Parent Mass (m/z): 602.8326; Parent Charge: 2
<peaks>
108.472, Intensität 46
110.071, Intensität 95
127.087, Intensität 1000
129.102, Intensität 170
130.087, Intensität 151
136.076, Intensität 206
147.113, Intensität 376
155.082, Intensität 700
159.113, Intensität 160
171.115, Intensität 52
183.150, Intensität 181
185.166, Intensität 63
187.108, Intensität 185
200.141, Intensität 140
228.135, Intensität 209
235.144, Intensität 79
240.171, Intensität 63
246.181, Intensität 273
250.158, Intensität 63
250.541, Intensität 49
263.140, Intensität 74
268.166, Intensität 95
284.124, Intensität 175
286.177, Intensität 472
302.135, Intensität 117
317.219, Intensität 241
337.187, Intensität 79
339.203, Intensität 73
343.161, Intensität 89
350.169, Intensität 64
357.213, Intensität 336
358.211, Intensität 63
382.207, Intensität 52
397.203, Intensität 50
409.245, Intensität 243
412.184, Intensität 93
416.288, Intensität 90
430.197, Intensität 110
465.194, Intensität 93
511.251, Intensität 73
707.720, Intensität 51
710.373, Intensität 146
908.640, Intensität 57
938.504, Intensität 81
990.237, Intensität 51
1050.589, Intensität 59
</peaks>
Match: GPLNIDSVYVK
Chance of being right: 99%
Elemental formula: C55H89N13O17 | Calculated mass: 1203.6499 Da | Mass error: +0.6 ppm | Explained intensity: 68% | Bond coverage: 7 of 10 | Source protein: Large ribosomal subunit protein uL1 (rpl1, P41199) | Location: 191-201
Assignments:
* 147.113 = y1 +K
* 246.181 = y2 +V
* 409.245 = y3 +Y
* 710.373 = y6 +DSV
* 1050.589 = y9 +LNI
* 155.082 = b2 +GP
* 268.166 = b3 +L
* 382.207 = b4 +N
* 129.102 = y1-H2O
* 130.087 = y1-NH3
* 250.158 = b3-H2O
* 127.087 = a2
* 240.171 = a3
* 159.113 = internal SV-CO
* 187.108 = internal SV
* 200.141 = internal LN-CO
* 228.135 = internal LN
* 235.144 = internal VY-CO
* 263.140 = internal VY
* 284.124 = internal DSV-H2O
* 302.135 = internal DSV
* 343.161 = internal NID
* 350.169 = internal SVY
* 430.197 = internal NIDS
* 136.076 = immonium Y

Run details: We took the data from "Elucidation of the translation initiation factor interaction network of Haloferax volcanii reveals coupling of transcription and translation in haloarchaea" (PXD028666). The sample derives from Haloferax volcanii. Sample conditions: material: cytoplasmic extract, nickel affinity eluate; extract: His6-tag co-affinity isolation, tryptic digest. Digested with trypsin. The instrument in this experiment was LTQ Orbitrap Velos; ions were fragmented by HCD.